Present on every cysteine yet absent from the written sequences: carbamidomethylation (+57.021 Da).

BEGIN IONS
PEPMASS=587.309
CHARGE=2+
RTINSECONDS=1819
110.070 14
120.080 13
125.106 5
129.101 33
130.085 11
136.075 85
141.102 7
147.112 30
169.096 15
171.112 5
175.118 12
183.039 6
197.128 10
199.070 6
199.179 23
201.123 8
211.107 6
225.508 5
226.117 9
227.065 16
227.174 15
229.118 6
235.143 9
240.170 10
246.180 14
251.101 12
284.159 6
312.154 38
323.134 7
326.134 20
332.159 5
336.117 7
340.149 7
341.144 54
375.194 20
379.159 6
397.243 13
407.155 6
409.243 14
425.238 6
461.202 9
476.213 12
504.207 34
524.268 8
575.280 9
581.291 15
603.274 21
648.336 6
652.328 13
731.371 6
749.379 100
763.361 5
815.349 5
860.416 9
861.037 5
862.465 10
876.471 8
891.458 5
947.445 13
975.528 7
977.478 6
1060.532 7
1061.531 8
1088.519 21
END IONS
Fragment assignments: y1 147.112, y2 246.180, y3 409.243, y4 524.268, y5 581.291, y6 652.328, y7 749.379, y7^2 375.194, y8 862.465, y10 1060.532, b2 197.128, b3 312.154, b4 425.238, y1-H2O 129.101, y1-NH3 130.085, y7-H2O 731.371, a3 284.159, a4 397.243, internal-PA-CO 141.102, internal-PA 169.096, internal-T[Dehydrated]D 199.070, internal-DI-CO 201.123, internal-PAG 226.117, internal-DI 229.118, internal-GDY 336.117, internal-PAGD 341.144, internal-AGDY 407.155, internal-PAGDY 504.207, internal-PAGDYV 603.274, imm. Y 136.075, y10+i 1061.531
Interpretation: LT[Dehydrated]DIPAGDYVK [medium]; LTD[Dehydrated]IPAGDYVK [very low]
These differ only in where the modification sits.
From protein: Hypothetical lipoprotein (Fjoh_5006, A5F9W8); Taxon: Flavobacterium johnsoniae

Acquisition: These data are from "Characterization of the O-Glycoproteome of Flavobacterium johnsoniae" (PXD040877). The sample is from Flavobacterium johnsoniae UW101. The sample: strain: UW101; material: soluble fraction; extract: SDS-PAGE gel bands, trypsin digest. Proteins were cut into peptides with trypsin. Note that the instrument was Orbitrap Fusion Lumos.